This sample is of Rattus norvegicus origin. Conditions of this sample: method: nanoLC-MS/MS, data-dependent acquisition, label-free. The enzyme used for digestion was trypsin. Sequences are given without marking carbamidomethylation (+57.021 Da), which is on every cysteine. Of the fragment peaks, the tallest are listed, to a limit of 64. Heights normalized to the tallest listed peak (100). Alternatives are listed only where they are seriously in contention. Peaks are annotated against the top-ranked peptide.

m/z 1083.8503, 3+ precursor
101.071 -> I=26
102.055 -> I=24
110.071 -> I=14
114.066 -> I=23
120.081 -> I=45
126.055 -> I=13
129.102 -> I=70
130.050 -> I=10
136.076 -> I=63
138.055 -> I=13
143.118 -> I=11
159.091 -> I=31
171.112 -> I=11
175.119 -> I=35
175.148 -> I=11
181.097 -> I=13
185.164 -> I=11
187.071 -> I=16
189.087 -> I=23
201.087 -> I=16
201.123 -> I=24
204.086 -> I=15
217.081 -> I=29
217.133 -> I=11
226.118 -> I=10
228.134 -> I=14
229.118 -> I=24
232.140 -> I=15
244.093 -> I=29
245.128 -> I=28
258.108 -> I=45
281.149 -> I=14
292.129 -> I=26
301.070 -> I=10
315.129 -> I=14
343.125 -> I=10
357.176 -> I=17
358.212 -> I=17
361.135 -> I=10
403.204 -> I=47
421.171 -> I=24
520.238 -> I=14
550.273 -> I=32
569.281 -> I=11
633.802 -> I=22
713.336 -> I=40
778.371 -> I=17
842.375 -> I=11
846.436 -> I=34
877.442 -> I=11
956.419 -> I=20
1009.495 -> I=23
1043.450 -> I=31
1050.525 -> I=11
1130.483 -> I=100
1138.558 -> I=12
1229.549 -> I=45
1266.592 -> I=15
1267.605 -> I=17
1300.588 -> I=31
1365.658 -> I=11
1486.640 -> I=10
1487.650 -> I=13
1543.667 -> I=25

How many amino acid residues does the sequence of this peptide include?
30 residues.

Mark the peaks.
175.119: y1, 232.140: y2, 403.204: y4, 550.273: y5, 713.336: y6, 842.375: y7, 956.419: y8, 1043.450: y9, 1130.483: y10, 1229.549: y11, 1300.588: y12, 1486.640: y14, 1543.667: y15, 217.081: b2, 361.135: b4, 846.436: b8, 1009.495: b9, 569.281: b10++, 1266.592: b11, 633.802: b11++, 1365.658: b12, 343.125: b4-H2O, 1138.558: b22-H2O++, 189.087: a2, 143.118: LG-CO internal, 171.112: LG internal, 187.071: EG internal, 201.087: EA internal, 201.123: EV-CO internal, 217.133: PF-CO internal, 228.134: LGG internal, 229.118: EV internal, 244.093: NE internal, 245.128: PF internal, 258.108: QE internal, 292.129: YQ internal, 315.129: GGEA internal, 357.176: QEV internal, 358.212: PFI internal, 421.171: YQE internal, 520.238: YQEV internal, 778.371: PFIYQE internal, 101.071: Imm-Q, 102.055: Imm-E, 120.081: Imm-F, 136.076: Imm-Y, 1267.605: b11 isotope, 1487.650: y14 isotope

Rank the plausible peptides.
SEGSKPFIYQEVIDLGGEAVSSNEYFGNGR
P(correct): 99%
Other possibilities: -

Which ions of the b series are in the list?
b2, b4, b8, b9, b10, b11 and b12.

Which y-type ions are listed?
y1, y2, y4, y5, y6, y7, y8, y9, y10, y11, y12, y14 and y15.

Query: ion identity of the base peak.
The ion y10 accounts for m/z 1130.483: the last 10 residues (SSNEYFGNGR), charge 1+.